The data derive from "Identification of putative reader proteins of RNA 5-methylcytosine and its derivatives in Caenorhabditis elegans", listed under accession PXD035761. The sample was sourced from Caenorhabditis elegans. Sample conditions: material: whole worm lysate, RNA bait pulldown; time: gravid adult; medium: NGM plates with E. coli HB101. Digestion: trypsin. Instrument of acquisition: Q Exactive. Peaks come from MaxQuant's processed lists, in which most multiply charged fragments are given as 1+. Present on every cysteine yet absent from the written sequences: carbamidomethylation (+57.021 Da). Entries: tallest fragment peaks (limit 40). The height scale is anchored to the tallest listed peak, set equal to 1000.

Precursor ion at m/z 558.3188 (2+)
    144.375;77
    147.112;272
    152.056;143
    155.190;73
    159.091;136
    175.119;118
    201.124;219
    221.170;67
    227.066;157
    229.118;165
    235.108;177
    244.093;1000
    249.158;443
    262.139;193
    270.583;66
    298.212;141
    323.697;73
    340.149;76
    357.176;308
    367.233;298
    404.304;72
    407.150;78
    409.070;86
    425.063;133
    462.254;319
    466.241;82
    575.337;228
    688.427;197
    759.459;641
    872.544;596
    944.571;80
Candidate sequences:
#1 DQLALLSIDK (0.99)
Modified residues: none
Calculated monoisotopic mass: 1114.6234 Da
Explained intensity: 67%
Bond coverage: 7 of 9
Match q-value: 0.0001
Protein match: Chromodomain-helicase-DNA-binding protein 1 (chd-1, O17909)
Residues: 1272-1281
Organism: Caenorhabditis elegans
Residues whose order the peaks leave open: D1-Q2, S7-I8
Fragment matches:
  147.112 y1
  262.139 y2
  462.254 y4
  575.337 y5
  688.427 y6
  759.459 y7
  872.544 y8
  244.093 b2
  357.176 b3
  227.066 b2-NH3
  340.149 b3-NH3
  201.124 int. LS
  229.118 int. ID
  298.212 int. LAL